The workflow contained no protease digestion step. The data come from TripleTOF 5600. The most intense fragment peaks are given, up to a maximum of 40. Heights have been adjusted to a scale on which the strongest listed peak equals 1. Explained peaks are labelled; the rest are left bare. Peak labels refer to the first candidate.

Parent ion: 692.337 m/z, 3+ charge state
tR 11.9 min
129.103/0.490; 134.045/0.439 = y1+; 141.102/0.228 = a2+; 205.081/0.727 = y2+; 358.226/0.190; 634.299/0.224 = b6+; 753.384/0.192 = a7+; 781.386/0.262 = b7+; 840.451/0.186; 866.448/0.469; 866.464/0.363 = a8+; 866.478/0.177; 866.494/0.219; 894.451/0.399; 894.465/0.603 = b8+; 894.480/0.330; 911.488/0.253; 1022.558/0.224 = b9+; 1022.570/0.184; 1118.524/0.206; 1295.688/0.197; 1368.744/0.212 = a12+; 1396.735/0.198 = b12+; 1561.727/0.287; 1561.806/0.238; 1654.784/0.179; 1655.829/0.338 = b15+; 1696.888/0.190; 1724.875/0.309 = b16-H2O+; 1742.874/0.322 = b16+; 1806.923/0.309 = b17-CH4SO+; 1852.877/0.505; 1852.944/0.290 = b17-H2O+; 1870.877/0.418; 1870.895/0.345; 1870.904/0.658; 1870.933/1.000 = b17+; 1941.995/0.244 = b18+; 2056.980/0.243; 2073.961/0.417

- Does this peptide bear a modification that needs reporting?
  Yes: oxidation on M11.

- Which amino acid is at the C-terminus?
  Aspartate, i.e. D.

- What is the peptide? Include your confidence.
  APGHRDFIKNM(+15.99)ITGTSQAD (very high)

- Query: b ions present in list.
  b6, b7, b8, b9, b12, b15, b16, b17 and b18.

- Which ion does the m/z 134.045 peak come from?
  m/z 134.045 is identified as y1+, representing the last residue (D), charge 1+.